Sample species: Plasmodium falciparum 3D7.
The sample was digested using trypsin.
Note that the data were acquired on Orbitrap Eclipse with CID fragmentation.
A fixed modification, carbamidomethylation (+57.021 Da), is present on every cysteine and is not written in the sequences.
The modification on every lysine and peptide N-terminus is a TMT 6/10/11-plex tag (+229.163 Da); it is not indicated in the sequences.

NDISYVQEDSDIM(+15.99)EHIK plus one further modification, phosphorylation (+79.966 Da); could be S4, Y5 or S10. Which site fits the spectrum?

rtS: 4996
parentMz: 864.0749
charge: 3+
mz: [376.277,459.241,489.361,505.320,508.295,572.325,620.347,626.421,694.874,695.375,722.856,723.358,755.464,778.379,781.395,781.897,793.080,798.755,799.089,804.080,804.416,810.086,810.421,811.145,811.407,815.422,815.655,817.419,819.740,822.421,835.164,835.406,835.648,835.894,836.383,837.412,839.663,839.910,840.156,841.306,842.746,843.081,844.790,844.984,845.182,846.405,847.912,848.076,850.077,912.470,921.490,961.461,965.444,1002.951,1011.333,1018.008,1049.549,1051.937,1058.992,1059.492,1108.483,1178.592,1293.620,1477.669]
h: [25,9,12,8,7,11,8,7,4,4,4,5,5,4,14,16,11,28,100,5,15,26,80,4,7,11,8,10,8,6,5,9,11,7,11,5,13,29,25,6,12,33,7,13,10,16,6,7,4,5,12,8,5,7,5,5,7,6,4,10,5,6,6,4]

Take b6 at 921.490, b7 at 1049.549 and b8 at 1178.592: this evidence fits S10 and not Y5. Agreement with b6 at 921.490, b7 at 1049.549 and b8 at 1178.592 is found for S10 but not for S4. S10 is the modified position, so the peptide reads NDISYVQEDS(+79.97)DIM(+15.99)EHIK.

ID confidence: 99%
Peaks accounted for:
376.277 → y1
459.241 → b2
489.361 → y2
508.295 → y6^2
572.325 → b3
626.421 → y3
755.464 → y4
804.416 → b5-18
822.421 → b5
842.746 → parent-64^3
843.081 → parent-64^3 isotope
921.490 → b6
1049.549 → b7
1058.992 → b16-98^2
1178.592 → b8
1293.620 → b9
1477.669 → b11-98